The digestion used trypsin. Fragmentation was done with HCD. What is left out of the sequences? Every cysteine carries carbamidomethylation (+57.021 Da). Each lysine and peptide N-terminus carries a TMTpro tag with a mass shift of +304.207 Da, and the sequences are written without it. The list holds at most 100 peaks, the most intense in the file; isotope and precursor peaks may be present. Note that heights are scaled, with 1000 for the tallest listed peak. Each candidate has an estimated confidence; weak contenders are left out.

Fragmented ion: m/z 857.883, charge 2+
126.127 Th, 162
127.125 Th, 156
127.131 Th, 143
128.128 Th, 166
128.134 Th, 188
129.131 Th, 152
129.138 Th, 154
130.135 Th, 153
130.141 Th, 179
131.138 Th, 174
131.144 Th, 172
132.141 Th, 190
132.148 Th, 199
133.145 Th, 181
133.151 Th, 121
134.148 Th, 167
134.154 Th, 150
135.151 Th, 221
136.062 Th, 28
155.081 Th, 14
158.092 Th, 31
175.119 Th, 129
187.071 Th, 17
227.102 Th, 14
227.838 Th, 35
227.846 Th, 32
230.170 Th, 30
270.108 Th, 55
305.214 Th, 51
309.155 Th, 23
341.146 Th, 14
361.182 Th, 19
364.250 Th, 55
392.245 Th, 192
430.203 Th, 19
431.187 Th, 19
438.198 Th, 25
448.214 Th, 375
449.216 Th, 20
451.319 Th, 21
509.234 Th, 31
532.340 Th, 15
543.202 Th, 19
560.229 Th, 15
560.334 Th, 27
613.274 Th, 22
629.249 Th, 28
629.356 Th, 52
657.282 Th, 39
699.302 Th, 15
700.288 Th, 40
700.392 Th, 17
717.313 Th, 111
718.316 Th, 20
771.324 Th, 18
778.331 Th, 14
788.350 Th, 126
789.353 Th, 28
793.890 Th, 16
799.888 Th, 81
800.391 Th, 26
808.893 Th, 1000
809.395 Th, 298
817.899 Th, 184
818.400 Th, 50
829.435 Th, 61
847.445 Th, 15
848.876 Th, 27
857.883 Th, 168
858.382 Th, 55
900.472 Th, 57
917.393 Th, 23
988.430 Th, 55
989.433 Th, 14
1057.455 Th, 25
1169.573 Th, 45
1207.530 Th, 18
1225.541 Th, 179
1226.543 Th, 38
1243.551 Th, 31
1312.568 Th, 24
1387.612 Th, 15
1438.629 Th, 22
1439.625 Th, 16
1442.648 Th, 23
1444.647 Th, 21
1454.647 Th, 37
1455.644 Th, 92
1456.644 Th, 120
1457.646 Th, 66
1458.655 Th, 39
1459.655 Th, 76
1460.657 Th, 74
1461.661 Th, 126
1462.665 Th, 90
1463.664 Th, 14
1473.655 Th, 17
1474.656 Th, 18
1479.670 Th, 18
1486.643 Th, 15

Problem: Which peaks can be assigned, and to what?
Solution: 808.89 p-H3PO4++; 448.21 y4+; 809.40 p-H3PO4++ iso1; 135.15 reporter ion; 132.15 reporter ion; 392.25 b1+; 132.14 reporter ion; 128.13 reporter ion; 133.15 reporter ion; 130.14 reporter ion; 1225.54 y13-H3PO4+; 131.14 reporter ion; 131.14 reporter ion; 857.88 p++; 134.15 reporter ion; 128.13 reporter ion; 126.13 reporter ion; 127.13 reporter ion; 129.14 reporter ion; 130.14 reporter ion; 129.13 reporter ion; 134.15 reporter ion; 127.13 reporter ion; 175.12 y1+; 788.35 y8+; 133.15 reporter ion; 717.31 y7+; 829.44 b6-H3PO4+; 900.47 b7-H3PO4+; 988.43 y10+; 364.25 a1+; 858.38 p++ iso1; 270.11 internal-PGD; 629.36 b4-H3PO4+; 305.21 cleaved tag; 1169.57 b10-H3PO4+; 700.29 y7-NH3+; 1226.54 y13-H3PO4+ iso1; 158.09 y1-NH3+; 789.35 y8+ iso1; 560.33 b3+; 848.88 p-H2O++; 1057.46 y11-H3PO4+; 917.39 y9+; 613.27 y13-H3PO4++; 449.22 y4+ iso1; 718.32 y7+ iso1; 431.19 y4-NH3+; 543.20 internal-PGDSGE; 430.20 y4-H2O+; 361.18 y3+; 771.32 y8-NH3+; 700.39 b5-H3PO4+; 187.07 internal-GE; 699.30 y7-H2O+; 532.34 a3+; 341.15 internal-APGD; 155.08 internal-PG; 989.43 y10+ iso1

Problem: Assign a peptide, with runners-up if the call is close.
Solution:
1. SPAS(+79.97)AEAPGDSGER (confidence 99%)